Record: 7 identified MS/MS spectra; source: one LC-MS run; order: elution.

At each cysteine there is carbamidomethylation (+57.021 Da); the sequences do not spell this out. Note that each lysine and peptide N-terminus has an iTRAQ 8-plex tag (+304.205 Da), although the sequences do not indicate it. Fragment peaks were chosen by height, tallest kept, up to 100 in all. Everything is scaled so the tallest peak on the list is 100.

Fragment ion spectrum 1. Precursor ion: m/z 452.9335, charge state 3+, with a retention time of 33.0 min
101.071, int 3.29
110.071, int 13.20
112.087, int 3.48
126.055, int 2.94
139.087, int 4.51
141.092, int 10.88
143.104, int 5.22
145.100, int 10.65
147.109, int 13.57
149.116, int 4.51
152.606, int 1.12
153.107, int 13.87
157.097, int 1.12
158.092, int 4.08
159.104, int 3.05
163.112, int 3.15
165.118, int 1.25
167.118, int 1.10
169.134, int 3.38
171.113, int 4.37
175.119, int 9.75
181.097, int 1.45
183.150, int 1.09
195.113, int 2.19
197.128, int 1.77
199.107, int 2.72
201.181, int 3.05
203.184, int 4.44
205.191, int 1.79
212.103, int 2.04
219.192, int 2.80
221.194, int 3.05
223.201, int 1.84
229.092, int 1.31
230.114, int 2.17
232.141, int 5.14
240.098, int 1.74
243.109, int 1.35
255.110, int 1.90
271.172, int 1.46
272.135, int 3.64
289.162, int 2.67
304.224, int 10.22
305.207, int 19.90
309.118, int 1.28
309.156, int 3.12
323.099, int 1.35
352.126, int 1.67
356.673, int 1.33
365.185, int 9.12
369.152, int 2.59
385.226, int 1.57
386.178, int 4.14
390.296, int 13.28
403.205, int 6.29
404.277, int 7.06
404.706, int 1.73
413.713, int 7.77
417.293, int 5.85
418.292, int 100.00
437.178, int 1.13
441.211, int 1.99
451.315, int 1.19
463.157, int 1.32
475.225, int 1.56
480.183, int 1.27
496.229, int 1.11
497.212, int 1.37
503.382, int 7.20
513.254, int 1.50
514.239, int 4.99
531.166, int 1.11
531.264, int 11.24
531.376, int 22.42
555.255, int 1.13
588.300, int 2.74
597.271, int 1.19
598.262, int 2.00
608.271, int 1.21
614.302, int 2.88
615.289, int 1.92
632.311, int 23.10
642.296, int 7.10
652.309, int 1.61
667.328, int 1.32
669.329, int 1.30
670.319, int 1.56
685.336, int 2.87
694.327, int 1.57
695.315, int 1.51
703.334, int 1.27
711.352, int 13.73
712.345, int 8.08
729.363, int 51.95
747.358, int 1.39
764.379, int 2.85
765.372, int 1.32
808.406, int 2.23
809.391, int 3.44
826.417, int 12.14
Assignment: LLPPTQNNR (99%)
Formula: C52[13C]7H101N18[15N]O17; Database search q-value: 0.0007; Order taken from the database: none
Assignments:
  101.071 Imm-Q
  112.087 Imm-R-NH3
  158.092 y1-NH3
  167.118 internal-PP-CO
  171.113 internal-PT-CO
  175.119 y1
  181.097 internal-PT-H2O
  195.113 internal-PP
  199.107 internal-PT
  212.103 internal-TQ-H2O
  229.092 internal-NN
  230.114 internal-TQ
  243.109 internal-QN
  272.135 y2-NH3
  289.162 y2
  356.673 y6-NH3++
  365.185 y6++
  386.178 y3-NH3
  403.205 y3
  404.706 y7-H2O++
  413.713 y7++
  418.292 b1
  441.211 internal-PTQN
  503.382 a2
  513.254 y4-H2O
  514.239 y4-NH3
  531.264 y4
  531.376 b2
  555.255 internal-PTQNN
  614.302 y5-H2O
  615.289 y5-NH3
  632.311 y5
  652.309 internal-PPTQNN
  711.352 y6-H2O
  729.363 y6
  808.406 y7-H2O
  809.391 y7-NH3
  826.417 y7

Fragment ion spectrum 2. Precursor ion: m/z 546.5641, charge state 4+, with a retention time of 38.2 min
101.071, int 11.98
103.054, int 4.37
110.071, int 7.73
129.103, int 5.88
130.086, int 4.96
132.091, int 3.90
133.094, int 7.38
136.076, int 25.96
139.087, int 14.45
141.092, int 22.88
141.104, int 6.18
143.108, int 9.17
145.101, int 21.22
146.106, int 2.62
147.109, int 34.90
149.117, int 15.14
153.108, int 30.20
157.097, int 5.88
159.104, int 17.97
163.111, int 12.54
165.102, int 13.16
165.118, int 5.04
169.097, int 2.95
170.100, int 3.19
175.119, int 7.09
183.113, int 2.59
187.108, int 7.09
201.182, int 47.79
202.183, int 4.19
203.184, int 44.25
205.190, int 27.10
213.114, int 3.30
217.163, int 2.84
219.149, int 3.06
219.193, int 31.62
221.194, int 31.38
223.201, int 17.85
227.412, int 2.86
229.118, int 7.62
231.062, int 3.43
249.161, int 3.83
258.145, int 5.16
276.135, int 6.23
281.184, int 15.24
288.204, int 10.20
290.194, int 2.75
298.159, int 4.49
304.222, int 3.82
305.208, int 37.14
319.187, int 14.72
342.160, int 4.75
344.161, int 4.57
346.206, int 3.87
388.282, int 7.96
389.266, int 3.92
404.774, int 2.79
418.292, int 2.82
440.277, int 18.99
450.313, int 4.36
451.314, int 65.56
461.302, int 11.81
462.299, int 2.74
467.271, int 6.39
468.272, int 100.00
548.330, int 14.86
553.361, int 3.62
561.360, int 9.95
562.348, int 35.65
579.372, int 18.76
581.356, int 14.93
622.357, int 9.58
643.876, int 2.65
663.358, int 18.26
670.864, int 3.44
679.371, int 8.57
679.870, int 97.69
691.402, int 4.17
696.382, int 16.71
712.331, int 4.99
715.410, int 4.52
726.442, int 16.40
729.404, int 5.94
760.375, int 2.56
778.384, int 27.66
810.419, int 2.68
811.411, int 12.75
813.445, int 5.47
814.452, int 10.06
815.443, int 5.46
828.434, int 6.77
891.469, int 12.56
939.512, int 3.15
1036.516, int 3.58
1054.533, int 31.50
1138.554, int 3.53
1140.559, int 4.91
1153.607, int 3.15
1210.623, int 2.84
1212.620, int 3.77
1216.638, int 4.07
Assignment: YIDDKDVFQK (99%)
Formula: C79[13C]21H159N22[15N]3O28; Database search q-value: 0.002; Order taken from the database: none
Assignments:
  101.071 Imm-Q
  136.076 Imm-Y
  290.194 y2++
  440.277 a1
  451.314 y1
  468.272 b1
  553.361 a2
  561.360 y2-H2O
  562.348 y2-NH3
  579.372 y2
  581.356 b2
  622.357 b5++
  663.358 internal-DDK
  670.864 b6-H2O++
  679.870 b6++
  696.382 b3
  726.442 y3
  729.404 b7++
  778.384 internal-DDKD
  811.411 b4

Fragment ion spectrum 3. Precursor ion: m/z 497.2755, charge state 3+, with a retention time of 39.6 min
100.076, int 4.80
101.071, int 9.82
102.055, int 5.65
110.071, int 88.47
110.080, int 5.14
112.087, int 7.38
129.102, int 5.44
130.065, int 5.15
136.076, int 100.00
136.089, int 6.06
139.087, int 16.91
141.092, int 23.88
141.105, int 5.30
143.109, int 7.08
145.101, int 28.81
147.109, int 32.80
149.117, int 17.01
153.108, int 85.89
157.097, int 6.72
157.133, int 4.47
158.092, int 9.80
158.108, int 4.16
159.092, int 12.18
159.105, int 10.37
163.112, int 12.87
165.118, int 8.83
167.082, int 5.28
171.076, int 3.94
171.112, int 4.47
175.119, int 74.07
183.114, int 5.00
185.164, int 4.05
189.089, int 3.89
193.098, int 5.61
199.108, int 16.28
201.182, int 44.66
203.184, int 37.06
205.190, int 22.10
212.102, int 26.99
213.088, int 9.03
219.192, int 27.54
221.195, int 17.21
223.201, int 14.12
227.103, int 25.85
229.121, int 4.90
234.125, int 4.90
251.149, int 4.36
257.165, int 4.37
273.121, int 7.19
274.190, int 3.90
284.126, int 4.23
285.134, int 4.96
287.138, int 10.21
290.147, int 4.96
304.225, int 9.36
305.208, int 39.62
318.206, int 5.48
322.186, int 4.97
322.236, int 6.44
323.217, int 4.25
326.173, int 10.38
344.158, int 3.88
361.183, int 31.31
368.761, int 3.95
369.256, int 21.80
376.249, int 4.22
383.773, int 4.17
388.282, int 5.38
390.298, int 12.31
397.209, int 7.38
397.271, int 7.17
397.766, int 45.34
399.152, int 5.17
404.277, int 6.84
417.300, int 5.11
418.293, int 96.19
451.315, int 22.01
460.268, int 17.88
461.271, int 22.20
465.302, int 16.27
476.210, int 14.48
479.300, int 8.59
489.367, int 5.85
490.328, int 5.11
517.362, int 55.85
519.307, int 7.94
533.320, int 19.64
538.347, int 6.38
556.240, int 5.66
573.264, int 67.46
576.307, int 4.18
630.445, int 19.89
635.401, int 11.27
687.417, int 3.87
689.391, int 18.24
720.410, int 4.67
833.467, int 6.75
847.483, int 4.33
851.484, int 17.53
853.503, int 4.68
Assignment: IVLATDPDADR (99%)
Formula: C57[13C]7H108N17[15N]O22; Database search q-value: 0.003; Order taken from the database: A4-D6
Assignments:
  112.087 Imm-R-NH3
  158.092 y1-NH3
  175.119 y1
  273.121 y2-NH3
  284.126 internal-PDA
  287.138 y5++
  290.147 y2
  344.158 y3-NH3
  361.183 y3
  390.298 a1
  399.152 internal-DPDA
  418.293 b1
  476.210 y4
  489.367 a2
  517.362 b2
  556.240 y5-NH3
  573.264 y5
  630.445 b3

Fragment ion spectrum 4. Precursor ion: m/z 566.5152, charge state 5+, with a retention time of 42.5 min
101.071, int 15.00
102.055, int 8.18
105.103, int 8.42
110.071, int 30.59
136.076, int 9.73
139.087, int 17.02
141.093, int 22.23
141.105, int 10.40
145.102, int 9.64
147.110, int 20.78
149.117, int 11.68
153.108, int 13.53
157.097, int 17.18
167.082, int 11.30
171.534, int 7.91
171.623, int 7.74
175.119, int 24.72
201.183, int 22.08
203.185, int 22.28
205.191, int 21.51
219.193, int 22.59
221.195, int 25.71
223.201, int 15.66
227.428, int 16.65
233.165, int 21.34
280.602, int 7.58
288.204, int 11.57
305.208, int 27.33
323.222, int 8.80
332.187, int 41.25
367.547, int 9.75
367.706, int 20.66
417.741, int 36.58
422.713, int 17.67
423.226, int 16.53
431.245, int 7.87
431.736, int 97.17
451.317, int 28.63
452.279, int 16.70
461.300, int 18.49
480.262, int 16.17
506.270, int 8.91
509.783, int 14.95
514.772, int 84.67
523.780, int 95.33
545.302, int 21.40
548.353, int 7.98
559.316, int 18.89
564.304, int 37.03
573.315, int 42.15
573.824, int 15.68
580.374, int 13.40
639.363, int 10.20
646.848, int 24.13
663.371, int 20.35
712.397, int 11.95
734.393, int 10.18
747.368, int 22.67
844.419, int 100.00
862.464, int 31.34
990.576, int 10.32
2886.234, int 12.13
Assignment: RSDAQPSVFLFKPSDEQLR (99%)
Formula: C112[13C]14H202N34[15N]2O37; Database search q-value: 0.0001; Protein match: Ig-like domain-containing protein (A0A8C2NQS3); Order taken from the database: R1-S2, F11-K12, S14-D15, E16-Q17
Assignments:
  101.071 Imm-Q
  102.055 Imm-E
  175.119 y1
  288.204 y2
  332.187 b3++
  367.706 b4++
  422.713 y7++
  423.226 b5-NH3++
  431.736 b5++
  480.262 b6++
  514.772 b7-H2O++
  523.780 b7++
  545.302 y4
  548.353 b2
  564.304 b8-H2O++
  573.315 b8++
  580.374 internal-FK
  646.848 b9++
  663.371 b3
  712.397 y9++
  747.368 y6
  844.419 y7
  862.464 b5

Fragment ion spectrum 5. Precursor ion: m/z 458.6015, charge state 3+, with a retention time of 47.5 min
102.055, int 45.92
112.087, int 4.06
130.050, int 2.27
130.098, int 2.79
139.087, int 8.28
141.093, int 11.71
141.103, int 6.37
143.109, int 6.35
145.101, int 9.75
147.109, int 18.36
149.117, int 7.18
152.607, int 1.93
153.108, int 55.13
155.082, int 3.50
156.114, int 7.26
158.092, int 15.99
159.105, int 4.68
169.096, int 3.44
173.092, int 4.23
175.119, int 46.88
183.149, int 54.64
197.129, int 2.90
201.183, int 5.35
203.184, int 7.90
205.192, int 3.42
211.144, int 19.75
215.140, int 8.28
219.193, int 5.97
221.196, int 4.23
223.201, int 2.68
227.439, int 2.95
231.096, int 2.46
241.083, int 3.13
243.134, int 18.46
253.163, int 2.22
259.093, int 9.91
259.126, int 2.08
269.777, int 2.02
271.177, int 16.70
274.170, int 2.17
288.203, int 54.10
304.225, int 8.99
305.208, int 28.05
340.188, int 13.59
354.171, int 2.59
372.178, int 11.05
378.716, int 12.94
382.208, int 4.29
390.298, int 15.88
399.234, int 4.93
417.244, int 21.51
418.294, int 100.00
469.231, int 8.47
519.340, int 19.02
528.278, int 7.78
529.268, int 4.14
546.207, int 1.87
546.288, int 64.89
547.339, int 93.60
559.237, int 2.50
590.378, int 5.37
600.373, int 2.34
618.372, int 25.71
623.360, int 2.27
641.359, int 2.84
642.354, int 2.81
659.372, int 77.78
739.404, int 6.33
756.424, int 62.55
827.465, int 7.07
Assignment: LEAPLEELR (99%)
Formula: C54[13C]7H104N15[15N]O19; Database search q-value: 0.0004; Order taken from the database: none
Assignments:
  102.055 Imm-E
  112.087 Imm-R-NH3
  141.103 internal-AP-CO
  158.092 y1-NH3
  169.096 internal-AP
  175.119 y1
  183.149 internal-PL-CO
  211.144 internal-PL
  215.140 internal-LE-CO
  231.096 internal-EE-CO
  241.083 internal-EE-H2O
  243.134 internal-LE
  259.093 internal-EE
  271.177 y2-NH3
  288.203 y2
  340.188 internal-PLE
  372.178 internal-LEE
  378.716 y6++
  390.298 a1
  399.234 y3-H2O
  417.244 y3
  418.294 b1
  469.231 internal-PLEE
  519.340 a2
  528.278 y4-H2O
  546.288 y4
  547.339 b2
  590.378 a3
  618.372 b3
  641.359 y5-H2O
  659.372 y5
  739.404 y6-NH3
  756.424 y6
  827.465 y7

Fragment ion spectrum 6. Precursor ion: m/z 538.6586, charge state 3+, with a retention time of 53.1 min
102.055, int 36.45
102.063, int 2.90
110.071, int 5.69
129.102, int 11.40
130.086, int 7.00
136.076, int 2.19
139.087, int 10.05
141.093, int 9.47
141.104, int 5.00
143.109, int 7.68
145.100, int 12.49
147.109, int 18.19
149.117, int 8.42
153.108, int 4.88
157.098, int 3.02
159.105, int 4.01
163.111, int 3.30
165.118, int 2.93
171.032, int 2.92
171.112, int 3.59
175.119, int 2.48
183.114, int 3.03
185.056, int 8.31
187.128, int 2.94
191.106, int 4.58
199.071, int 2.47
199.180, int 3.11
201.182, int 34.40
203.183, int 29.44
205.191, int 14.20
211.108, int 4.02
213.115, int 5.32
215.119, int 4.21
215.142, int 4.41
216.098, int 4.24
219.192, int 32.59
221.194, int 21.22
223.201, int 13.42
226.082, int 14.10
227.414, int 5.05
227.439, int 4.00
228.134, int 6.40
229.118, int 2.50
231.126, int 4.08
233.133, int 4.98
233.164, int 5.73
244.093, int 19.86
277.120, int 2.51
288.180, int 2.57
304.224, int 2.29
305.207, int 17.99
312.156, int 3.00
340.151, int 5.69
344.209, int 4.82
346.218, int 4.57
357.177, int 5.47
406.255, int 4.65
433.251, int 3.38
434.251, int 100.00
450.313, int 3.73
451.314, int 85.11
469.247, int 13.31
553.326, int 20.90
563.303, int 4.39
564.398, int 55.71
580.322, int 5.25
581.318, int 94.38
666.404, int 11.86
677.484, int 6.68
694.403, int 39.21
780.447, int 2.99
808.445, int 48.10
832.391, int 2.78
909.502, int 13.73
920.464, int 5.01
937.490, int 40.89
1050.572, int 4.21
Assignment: EFLNELLK (99%)
Formula: C61[13C]14H124N16[15N]2O20; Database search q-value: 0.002; Protein match: Ubiquitin-protein ligase E3C (UBE3C, A0A452EMP9); Order taken from the database: none
Assignments:
  102.055 Imm-E
  216.098 internal-NE-CO
  226.082 internal-NE-H2O
  228.134 internal-LN
  244.093 internal-NE
  357.177 internal-LNE
  406.255 a1
  434.251 b1
  451.314 y1
  553.326 a2
  563.303 b2-H2O
  564.398 y2
  581.318 b2
  666.404 a3
  677.484 y3
  694.403 b3
  780.447 a4
  808.445 b4
  920.464 b5-NH3
  937.490 b5
  1050.572 b6

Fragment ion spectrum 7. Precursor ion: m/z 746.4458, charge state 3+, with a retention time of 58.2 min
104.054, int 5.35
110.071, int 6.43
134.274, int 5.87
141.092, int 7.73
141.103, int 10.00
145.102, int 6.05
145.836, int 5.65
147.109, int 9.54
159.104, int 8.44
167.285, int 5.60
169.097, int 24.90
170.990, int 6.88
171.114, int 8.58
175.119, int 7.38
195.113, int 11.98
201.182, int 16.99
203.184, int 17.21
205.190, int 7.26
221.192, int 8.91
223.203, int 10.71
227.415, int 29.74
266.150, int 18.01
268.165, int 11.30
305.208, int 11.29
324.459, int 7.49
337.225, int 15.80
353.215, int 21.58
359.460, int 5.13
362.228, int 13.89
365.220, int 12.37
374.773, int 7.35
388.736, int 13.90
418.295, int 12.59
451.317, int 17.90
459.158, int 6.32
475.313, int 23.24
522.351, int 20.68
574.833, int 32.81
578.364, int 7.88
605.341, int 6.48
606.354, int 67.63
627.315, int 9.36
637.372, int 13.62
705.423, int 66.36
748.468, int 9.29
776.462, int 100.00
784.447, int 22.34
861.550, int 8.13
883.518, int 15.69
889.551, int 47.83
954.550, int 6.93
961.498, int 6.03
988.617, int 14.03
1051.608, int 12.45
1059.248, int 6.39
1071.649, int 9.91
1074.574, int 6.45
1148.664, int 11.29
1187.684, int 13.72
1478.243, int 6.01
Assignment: GLMVALVTPPAVFDAK (99%)
Formula: C90[13C]14H173N23[15N]2O26S; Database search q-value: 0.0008; Protein match: Annexin (ANXA3, A0A8C2NM08); Order taken from the database: none
Assignments:
  104.054 Imm-M
  141.103 internal-PA-CO
  169.097 internal-PA
  171.114 internal-VA
  195.113 internal-PP
  266.150 internal-PPA
  268.165 internal-PAV
  362.228 b1
  365.220 internal-PPAV
  451.317 y1
  475.313 b2
  522.351 y2
  574.833 y8++
  578.364 a3
  606.354 b3
  627.315 internal-PPAVFD
  637.372 y3
  705.423 b4
  748.468 a5
  776.462 b5
  784.447 y4
  861.550 a6
  883.518 y5
  889.551 b6
  954.550 y6
  988.617 b7
  1051.608 y7
  1071.649 b8-H2O
  1148.664 y8

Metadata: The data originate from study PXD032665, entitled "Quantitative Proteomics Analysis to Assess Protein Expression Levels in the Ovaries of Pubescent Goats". Source organism: Capra hircus. The study compares ovarian protein abundance between prepubertal and pubertal goats of an indigenous breed to find proteins linked to puberty onset. Left ovaries from three prepubertal and three pubertal goats were labelled with iTRAQ, pooled and analysed together by LC-MS/MS. The sample: strain: Anhui white goat; material: ovary; itraq mix: prepubertal and pubertal ovaries. enzyme=trypsin. MS/MS acquired on Q Exactive HF.